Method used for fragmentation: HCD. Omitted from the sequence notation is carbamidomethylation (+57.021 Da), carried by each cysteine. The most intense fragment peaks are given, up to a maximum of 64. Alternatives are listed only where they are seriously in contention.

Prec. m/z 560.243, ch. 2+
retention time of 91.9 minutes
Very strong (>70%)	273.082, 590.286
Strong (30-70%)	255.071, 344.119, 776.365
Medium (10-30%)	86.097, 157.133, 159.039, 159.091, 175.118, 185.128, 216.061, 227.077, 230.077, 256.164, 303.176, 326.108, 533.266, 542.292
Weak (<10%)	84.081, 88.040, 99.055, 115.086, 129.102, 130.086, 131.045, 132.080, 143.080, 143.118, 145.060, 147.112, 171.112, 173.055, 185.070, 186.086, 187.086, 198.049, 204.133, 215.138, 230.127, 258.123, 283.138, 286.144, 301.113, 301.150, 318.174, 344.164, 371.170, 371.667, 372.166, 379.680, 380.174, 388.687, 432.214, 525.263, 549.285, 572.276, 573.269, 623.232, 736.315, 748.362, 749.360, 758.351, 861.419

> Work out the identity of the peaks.
  175.118 y1 +R
  303.176 y2 +Q
  432.214 y3 +E
  533.266 y4 +T
  590.286 y5 +G
  776.365 y6 +W
  388.687 y6^2+
  159.039 b1 +[Carbamyl]-D
  216.061 b2 +G
  273.082 b3 +G
  344.119 b4 +A
  572.276 y5-H2O
  758.351 y6-H2O
  379.680 y6-H2O^2+
  380.174 y6-NH3^2+
  198.049 b2-H2O
  255.071 b3-H2O
  326.108 b4-H2O
  131.045 a1
  186.086 internal GGA
  230.127 internal AW-CO
  258.123 internal AW
  372.166 internal GGAW
  88.040 imm(D)
  159.091 imm(W)

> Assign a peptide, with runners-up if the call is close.
[Carbamyl]-DGGAWGTEQR
Confidence in the match: 99%
Next best: -

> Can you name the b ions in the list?
b1, b2, b3 and b4.